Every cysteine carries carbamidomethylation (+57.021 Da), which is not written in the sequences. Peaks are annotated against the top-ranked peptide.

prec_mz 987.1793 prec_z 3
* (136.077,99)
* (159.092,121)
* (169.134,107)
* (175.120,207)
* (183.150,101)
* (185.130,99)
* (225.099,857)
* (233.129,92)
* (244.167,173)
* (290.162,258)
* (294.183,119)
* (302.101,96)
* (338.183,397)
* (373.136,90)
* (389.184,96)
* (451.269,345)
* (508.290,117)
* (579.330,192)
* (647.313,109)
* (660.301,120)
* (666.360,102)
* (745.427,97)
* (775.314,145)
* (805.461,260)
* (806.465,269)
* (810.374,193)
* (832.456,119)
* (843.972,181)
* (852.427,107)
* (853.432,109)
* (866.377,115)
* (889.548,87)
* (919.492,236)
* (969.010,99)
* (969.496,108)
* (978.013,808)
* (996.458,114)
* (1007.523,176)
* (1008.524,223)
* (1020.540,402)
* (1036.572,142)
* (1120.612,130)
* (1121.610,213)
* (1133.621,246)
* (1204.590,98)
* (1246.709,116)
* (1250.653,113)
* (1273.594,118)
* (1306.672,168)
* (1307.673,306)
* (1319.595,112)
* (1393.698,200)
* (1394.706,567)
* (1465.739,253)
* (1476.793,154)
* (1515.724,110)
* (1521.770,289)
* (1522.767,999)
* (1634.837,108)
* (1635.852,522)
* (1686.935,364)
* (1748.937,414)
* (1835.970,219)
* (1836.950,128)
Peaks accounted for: 185.13 [b2], 244.17 [y2], 294.18 [y6++], 302.10 [int DGE], 373.14 [int ADGE], 745.43 [y8], 775.31 [b8], 832.46 [y9], 843.97 [y17++], 919.49 [y10], 1020.54 [y11], 1036.57 [y21++], 1133.62 [y12], 1246.71 [y13], 1273.59 [b13], 1465.74 [b15-H2O], 1476.79 [y15], 1686.94 [y17]
Assignment: IADGESSDIVSAQPITELLTSSGTSAGKPK (prob. 90%)
Modified residues: none
Mass error: +4.3 ppm
Taxon: Arabidopsis thaliana
Observed mass: 2958.516 Da

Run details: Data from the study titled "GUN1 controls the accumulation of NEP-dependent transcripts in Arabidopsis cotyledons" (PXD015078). The biological material was derived from Arabidopsis thaliana. Sample conditions: strain: Col-0; genotype: wild type; material: seedlings (cotyledons); treatment: lincomycin; time: 6 days after sowing; extract: soluble protein fraction. Digestion enzyme: trypsin. Which instrument? Q Exactive.